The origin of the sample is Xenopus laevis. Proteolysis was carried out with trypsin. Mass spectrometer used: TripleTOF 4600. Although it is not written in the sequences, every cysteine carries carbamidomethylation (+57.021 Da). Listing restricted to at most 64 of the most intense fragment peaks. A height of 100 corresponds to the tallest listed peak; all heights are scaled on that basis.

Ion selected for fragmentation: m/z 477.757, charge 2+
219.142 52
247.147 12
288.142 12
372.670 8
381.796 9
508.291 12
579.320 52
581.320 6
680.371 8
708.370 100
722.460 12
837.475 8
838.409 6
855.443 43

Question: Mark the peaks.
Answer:
y4 508.291
y5 +A 579.320
y6 +E 708.370
y7 +F 855.443
b2 +VF 247.147
y7-NH3 838.409

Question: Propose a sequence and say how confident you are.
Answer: VFEAFVSR (very strong)

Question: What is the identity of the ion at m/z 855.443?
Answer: m/z 855.443 is due to y7, that is, the last 7 residues (FEAFVSR), charge 1+.

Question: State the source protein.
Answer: RRM domain-containing protein (slirp.L, A0A974H7Y9), residues 8 to 15.

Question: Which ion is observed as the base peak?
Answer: The peak at m/z 708.370 comes from y6, that is, the last 6 residues (EAFVSR), charge 1+.